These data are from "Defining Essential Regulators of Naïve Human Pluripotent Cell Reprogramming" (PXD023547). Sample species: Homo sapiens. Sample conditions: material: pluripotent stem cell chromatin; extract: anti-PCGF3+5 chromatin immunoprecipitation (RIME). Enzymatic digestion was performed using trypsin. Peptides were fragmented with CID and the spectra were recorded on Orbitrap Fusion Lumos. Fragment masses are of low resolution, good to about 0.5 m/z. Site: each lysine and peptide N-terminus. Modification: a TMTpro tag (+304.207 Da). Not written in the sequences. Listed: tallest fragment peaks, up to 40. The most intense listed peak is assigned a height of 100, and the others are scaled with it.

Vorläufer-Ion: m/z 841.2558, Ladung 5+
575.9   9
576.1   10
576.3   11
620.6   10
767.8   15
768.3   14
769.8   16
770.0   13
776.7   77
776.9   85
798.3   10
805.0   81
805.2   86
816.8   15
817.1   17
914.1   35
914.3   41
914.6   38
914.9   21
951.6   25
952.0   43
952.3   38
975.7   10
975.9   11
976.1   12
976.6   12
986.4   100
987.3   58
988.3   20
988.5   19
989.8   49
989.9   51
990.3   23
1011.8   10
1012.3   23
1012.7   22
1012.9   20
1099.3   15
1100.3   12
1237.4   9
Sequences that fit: {"ADNKFNKEQQNAFYEILHLPNLTEEQR": 0.90}
Elemental formula: C169[13C]21H296N44[15N]6O56
Calculated mass: 4201.2378 Da
Error: +1.1 ppm
Explained intensity: 20%
Bonds covered: 5 of 26
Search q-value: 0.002
Protein: Immunoglobulin G-binding protein A (spa, P38507)
Species: Staphylococcus aureus
Observed mass: 4201.243 Da
Residues whose order the peaks leave open: A1-A12, Y14-E15, H18-L19, P20-R27
Ion assignments:
| m/z | ion |
|---|---|
| 817.1 | b13³⁺ |
| 914.3 | b15³⁺ |
| 951.6 | y15²⁺ |
| 986.4 | y8 |
| 989.9 | b17³⁺ |